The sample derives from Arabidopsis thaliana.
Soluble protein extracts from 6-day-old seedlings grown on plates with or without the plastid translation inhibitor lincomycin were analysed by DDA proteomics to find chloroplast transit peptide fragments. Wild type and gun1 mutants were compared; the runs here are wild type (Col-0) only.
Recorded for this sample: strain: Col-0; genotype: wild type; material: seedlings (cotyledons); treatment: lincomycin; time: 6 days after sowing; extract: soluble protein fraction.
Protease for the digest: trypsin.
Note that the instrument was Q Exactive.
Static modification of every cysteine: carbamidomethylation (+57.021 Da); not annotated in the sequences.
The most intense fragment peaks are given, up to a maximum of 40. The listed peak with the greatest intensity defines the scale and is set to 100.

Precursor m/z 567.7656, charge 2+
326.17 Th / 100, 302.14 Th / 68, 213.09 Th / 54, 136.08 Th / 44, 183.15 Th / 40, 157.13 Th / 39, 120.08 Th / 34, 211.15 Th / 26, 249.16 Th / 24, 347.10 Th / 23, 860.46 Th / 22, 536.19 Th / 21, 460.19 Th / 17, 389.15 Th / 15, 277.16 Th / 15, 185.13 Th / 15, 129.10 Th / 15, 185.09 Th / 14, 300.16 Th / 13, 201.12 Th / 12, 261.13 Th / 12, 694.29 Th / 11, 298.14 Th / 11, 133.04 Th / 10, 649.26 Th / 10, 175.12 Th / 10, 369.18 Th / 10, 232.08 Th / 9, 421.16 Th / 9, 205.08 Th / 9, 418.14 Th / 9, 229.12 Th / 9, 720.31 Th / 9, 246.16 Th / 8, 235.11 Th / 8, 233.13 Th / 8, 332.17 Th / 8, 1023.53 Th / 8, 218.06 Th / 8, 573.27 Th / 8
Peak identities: 205.08 = y2 | 302.14 = y3 | 185.13 = b2 | 300.16 = b3 | 460.19 = b4 | 573.27 = b5 | 720.31 = b6 | 157.13 = a2 | 326.17 = internal LPD | 389.15 = internal IDC | 421.16 = internal CIM(ox) | 536.19 = internal DCIM(ox) | 133.04 = immonium C(cam)
Suggested sequence: AIDCIM(ox)LPDA (0.99)
Formula: C47H79N11O17S2; Calculated monoisotopic mass: 1133.5097 Da; Share of listed intensity explained: 42%; Backbone bonds with an ion: 7 of 9; Order not shown by the fragments: A1-I2, D9-A10